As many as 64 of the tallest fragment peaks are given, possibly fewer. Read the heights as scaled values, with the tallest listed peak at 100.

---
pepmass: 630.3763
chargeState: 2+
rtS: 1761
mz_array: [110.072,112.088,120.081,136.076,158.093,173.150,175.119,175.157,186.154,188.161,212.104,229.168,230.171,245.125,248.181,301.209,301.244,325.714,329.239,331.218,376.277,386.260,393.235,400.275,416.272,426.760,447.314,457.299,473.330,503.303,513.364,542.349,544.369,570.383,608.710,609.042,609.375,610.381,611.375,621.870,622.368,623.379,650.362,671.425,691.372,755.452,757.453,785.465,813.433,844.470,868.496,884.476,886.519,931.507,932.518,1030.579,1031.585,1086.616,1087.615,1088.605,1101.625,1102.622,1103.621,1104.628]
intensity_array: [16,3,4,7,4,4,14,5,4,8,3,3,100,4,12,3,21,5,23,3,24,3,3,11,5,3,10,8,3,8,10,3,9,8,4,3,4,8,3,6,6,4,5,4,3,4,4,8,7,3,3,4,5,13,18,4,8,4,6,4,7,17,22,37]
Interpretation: (tmt)-VSSFYAK(tmt)
Probability correct: 0.99
Other possibilities: n/a
Mods: a TMT 6/10/11-plex tag on the N-terminus and a TMT 6/10/11-plex tag on K7
Chemical formula: C54[13C]8H96N10[15N]2O15
Mass error: +4.2 ppm
Matched intensity: 45%
Protein match: Apolipoprotein B-100 (APOB, P04114)
Observed mass: 1258.738 Da
Order not shown by the fragments: none
Peak labels: 120.081 (immonium F); 136.076 (immonium Y); 230.171 (whole tag); 301.244 (a1); 329.239 (b1); 376.277 (y1); 416.272 (b2); 447.314 (y2); 503.303 (b3); 610.381 (y3); 621.870 (prec-NH3(2+)); 622.368 (prec-NH3(2+)+i); 650.362 (b4); 757.453 (y4); 813.433 (b5); 844.470 (y5); 884.476 (b6); 931.507 (y6)

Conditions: The material is from Homo sapiens. Conditions of this sample: run type: fraction series; material: synovial tissue; mixed groups: rheumatoid arthritis pools and osteoarthritis pools; extract: high pH reversed-phase peptide fraction. The proteins underwent trypsin digestion. The spectra come from Q Exactive, and fragmentation was by HCD.